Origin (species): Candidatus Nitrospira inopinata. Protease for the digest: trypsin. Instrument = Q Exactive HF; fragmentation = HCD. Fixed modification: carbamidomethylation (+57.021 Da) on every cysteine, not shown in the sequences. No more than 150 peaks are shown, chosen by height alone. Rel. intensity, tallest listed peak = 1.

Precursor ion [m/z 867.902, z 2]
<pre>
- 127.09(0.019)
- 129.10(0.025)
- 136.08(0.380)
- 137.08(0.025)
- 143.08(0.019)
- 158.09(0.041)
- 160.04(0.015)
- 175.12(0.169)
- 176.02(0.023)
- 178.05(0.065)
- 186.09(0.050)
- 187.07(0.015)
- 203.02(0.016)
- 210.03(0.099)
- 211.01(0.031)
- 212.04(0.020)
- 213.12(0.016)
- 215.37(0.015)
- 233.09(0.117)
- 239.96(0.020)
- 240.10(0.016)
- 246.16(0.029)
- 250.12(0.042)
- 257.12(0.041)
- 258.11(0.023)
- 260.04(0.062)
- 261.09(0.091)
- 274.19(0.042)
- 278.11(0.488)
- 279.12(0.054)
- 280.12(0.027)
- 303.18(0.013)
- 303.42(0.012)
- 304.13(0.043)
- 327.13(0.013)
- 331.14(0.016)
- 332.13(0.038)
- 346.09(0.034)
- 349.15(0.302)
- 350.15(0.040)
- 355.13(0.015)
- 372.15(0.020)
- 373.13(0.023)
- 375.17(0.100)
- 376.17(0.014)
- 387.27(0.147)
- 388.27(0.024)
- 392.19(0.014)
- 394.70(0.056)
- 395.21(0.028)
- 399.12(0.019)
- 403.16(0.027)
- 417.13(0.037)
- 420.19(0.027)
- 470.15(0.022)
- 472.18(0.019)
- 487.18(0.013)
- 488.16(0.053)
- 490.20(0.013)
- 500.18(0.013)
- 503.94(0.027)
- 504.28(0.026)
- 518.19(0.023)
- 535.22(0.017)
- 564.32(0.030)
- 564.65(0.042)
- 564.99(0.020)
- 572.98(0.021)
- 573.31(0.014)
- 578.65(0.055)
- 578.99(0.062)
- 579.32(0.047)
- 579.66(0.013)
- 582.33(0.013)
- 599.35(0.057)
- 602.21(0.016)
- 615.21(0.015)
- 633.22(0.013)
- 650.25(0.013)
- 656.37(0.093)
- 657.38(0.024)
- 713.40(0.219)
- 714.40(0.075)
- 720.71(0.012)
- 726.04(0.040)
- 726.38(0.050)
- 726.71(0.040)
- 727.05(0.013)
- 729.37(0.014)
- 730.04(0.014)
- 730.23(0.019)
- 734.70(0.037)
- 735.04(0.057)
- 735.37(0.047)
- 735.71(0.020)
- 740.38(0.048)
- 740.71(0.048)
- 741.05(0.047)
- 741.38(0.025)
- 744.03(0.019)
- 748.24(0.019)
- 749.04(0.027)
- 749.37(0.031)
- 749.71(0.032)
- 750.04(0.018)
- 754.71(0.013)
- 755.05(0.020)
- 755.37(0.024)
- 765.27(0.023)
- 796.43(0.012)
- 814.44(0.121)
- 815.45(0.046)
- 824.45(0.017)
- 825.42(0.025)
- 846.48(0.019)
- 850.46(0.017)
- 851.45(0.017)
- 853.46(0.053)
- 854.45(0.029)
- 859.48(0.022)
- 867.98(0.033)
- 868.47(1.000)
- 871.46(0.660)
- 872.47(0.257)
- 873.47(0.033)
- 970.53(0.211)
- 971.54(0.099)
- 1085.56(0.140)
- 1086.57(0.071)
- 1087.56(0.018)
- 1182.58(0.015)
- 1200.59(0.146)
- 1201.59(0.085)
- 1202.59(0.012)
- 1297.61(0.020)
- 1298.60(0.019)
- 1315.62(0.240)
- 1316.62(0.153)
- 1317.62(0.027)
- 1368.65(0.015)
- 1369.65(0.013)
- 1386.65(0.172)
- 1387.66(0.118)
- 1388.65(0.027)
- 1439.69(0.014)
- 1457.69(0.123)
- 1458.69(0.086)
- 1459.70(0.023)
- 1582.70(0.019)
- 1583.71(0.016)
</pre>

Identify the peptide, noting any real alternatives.
1. YNAADDDVGTGGPDLVR (prob. 99%)

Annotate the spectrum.
y1 +R (175.12) | y2 +V (274.19) | y3 +L (387.27) | y5 +PD (599.35) | y6 +G (656.37) | y7 +G (713.40) | y8 +T (814.44) | y9 +G (871.46) | y10 +V (970.53) | y11 +D (1085.56) | y12 +D (1200.59) | y13 +D (1315.62) | y14 +A (1386.65) | y15 +A (1457.69) | b2 +YN (278.11) | b3 +A (349.15) | b4 +A (420.19) | b5 +D (535.22) | b6 +D (650.25) | b7 +D (765.27) | y1-NH3 (158.09) | y5-NH3 (582.33) | y8-H2O (796.43) | y9-H2O (853.46) | y12-H2O (1182.58) | y13-H2O (1297.61) | y14-H2O (1368.65) | y15-H2O (1439.69) | b2-NH3 (261.09) | b3-H2O (331.14) | b3-NH3 (332.13) | b4-NH3 (403.16) | b5-NH3 (518.19) | b6-NH3 (633.22) | b7-NH3 (748.24) | a2 (250.12) | a4 (392.19) | internal AA (143.08) | internal NA (186.09) | internal AD (187.07) | internal NAA (257.12) | internal AAD (258.11) | internal GGPD (327.13) | internal DDD (346.09) | internal NAAD (372.15) | internal AADD (373.13) | internal ADDD (417.13) | immonium Y (136.08) | immonium Y M+1 (137.08) | b2 M+1 (279.12) | b3 M+1 (350.15) | y3 M+1 (388.27) | y6 M+1 (657.38) | y7 M+1 (714.40) | y8 M+1 (815.45) | y9-H2O M+1 (854.45) | y9 M+1 (872.47) | y9 M+2 (873.47) | y10 M+1 (971.54) | y11 M+1 (1086.57) | y11 M+2 (1087.56) | y12 M+1 (1201.59) | y12 M+2 (1202.59) | y13-H2O M+1 (1298.60) | y13 M+1 (1316.62) | y13 M+2 (1317.62) | y14-H2O M+1 (1369.65) | y14 M+1 (1387.66) | y14 M+2 (1388.65) | y15 M+1 (1458.69) | y15 M+2 (1459.70)

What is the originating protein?
Proteasome subunit beta (prcB, A0A0S4KUX8), residues 225 to 241.

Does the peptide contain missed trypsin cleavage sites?
None were missed.

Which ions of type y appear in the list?
y1, y2, y3, y5, y6, y7, y8, y9, y10, y11, y12, y13, y14 and y15.